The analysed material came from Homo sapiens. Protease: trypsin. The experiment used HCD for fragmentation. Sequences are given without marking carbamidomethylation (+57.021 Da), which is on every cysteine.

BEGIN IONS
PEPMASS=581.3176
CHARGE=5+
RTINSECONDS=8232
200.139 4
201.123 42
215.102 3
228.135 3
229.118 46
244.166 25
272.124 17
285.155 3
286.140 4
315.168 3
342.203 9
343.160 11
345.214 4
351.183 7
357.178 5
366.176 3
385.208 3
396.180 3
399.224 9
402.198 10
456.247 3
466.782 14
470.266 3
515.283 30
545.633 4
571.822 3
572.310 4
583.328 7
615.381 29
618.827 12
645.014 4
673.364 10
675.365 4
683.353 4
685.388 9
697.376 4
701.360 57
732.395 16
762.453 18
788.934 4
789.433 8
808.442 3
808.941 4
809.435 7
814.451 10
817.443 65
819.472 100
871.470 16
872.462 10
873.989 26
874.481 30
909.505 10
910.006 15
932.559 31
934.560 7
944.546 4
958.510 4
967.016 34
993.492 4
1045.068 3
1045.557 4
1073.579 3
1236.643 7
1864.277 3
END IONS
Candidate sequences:
#1 KGTDLWLGVDALGLNIYEKDDKLTPK | 99%
Modified residues: none
Elemental formula: C132H212N32O41
Precursor error: +1.0 ppm
Explained intensity: 66%
Bonds covered: 17 of 25
Protein match: Ezrin (EZR, P15311)
Protein positions: 212-237
Residues the ladder does not order: K1-D4, K19-L23, P25-K26
Ion assignments: 244.166 y2+ +PK, 345.214 y3+ +T, 944.546 y8+, 1073.579 y9+ +E, 1236.643 y10+ +Y, 618.827 y10++, 675.365 y11++ +I, 732.395 y12++ +N, 788.934 y13++ +L, 817.443 y14++ +G, 873.989 y15++ +L, 909.505 y16++ +A, 967.016 y17++ +D, 645.014 y17+++, 1045.068 y19++ +GV, 402.198 b4+, 515.283 b5+ +L, 701.360 b6+ +W, 351.183 b6++, 814.451 b7+ +L, 871.470 b8+ +G, 342.203 y6-H2O++, 808.442 y14-H2O++, 808.941 y14-NH3++, 958.510 y17-NH3++, 683.353 b6-H2O+, 673.364 a6+, 200.139 int. LN-CO, 201.123 int. DL-CO, 215.102 int. VD, 228.135 int. LN, 229.118 int. DL, 272.124 int. GVD, 285.155 int. GLN, 286.140 int. VDA, 343.160 int. GVDA, 357.178 int. DALG, 385.208 int. LGVD, 399.224 int. VDAL, 789.433 y13++ M+1, 809.435 y14-NH3++ M+1, 910.006 y16++ M+1